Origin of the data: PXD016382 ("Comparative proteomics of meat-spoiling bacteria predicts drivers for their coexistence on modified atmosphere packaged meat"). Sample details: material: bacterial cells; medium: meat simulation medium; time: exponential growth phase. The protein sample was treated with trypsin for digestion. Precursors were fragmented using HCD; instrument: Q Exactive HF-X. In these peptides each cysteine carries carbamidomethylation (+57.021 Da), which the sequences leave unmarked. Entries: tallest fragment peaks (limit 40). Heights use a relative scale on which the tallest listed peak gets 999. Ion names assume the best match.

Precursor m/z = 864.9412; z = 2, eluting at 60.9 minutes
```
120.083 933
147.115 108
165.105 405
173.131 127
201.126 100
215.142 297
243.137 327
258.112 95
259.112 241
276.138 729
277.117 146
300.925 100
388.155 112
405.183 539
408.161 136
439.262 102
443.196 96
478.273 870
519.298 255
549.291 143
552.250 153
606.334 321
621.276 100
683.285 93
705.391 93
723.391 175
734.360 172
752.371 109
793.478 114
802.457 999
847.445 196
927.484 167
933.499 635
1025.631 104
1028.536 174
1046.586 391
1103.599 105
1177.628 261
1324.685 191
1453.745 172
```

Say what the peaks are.
120.08	imm F
147.12	y1+
258.11	int QE
259.11	b2-NH3+
276.14	b2+
388.16	b3-NH3+
405.18	b3+
408.16	int EFM
478.27	y4+
552.25	b4+
606.33	y6+
802.46	y8+
933.50	y9+
1046.59	y10+
1177.63	y11+
1453.75	y13+

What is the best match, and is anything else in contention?
FQEFMIMPVGAPSFK
Confidence in the match: 99%

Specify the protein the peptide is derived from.
Enolase (eno, A0A2R7ZY60, Carnobacterium divergens), residues 162 to 176 (other genes whose proteins hold it: 1).